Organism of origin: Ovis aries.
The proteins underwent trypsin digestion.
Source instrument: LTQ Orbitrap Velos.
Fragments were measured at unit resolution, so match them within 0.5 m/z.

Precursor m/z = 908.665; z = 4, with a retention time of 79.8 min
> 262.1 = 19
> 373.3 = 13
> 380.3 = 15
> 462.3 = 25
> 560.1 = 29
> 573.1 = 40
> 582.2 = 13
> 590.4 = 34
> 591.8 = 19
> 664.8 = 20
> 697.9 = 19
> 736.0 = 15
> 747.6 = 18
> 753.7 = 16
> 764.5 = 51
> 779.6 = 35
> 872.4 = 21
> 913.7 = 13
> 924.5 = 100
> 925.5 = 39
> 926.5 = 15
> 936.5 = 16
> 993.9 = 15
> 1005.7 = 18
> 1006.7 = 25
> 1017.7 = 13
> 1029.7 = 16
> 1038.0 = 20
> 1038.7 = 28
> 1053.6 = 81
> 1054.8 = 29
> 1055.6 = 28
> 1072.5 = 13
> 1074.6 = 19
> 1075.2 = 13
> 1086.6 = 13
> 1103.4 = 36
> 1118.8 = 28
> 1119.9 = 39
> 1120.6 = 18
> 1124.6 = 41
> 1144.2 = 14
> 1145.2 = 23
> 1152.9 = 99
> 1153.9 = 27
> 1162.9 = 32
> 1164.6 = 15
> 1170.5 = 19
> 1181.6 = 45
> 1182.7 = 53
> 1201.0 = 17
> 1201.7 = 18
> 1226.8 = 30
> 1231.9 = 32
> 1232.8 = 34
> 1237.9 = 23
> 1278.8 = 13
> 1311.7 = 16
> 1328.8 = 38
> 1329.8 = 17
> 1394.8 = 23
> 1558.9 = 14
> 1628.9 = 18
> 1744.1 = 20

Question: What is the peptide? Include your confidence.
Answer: HPYFYAPELLYYANKYNGVFQEC(+71.04)C(+57.02)QAEDK, 90%

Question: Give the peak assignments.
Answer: 373.3 y3-18, 462.3 y4, 560.1 b9(2+), 590.4 y5, 736.0 b18(3+), 779.6 b6, 924.5 y7, 925.5 y7 M+1, 1005.7 b8, 1017.7 b16(2+), 1053.6 y8, 1054.8 y8 M+1, 1074.6 b17(2+), 1103.4 b18(2+), 1118.8 b9, 1119.9 y18(2+), 1124.6 b27(3+), 1152.9 b19(2+), 1162.9 b28(3+), 1164.6 y9-17, 1181.6 y9, 1231.9 b10, 1311.7 y10-17, 1328.8 y10, 1329.8 y10 M+1, 1394.8 b11, 1628.9 b13

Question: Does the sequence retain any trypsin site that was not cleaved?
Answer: The missed-cleavage count is 1, with no cut after K15.

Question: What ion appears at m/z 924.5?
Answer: m/z 924.5, ion y7, the last 7 residues (CCQAEDK), charge 1+.

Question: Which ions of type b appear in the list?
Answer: b6, b8, b9, b10, b11, b13, b16, b17, b18, b19, b27 and b28.

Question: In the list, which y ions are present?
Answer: y4, y5, y7, y8, y9, y10 and y18.